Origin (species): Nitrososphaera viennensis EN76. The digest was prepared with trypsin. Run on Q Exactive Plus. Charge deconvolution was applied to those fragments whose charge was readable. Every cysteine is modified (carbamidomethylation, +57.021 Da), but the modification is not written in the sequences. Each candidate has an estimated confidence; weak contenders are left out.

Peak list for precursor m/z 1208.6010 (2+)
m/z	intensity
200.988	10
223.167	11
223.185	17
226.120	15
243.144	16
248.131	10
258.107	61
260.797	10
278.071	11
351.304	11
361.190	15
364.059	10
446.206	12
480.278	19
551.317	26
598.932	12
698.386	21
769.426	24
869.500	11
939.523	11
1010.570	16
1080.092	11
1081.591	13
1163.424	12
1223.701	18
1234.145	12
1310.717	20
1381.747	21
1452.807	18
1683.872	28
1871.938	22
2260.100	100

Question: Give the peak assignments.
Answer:
480.278 → y4
551.317 → y5
698.386 → y6
769.426 → y7
939.523 → y9
1010.570 → y10
1081.591 → y11
1223.701 → y13
1310.717 → y14
1381.747 → y15
1452.807 → y16
1683.872 → y19
1871.938 → y21
2260.100 → y25
226.120 → int PAG
446.206 → int PAGYG

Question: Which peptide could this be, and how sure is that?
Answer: GVPAGYGMGSSAASAAAAAVAFAGLYK
Probability correct: 99%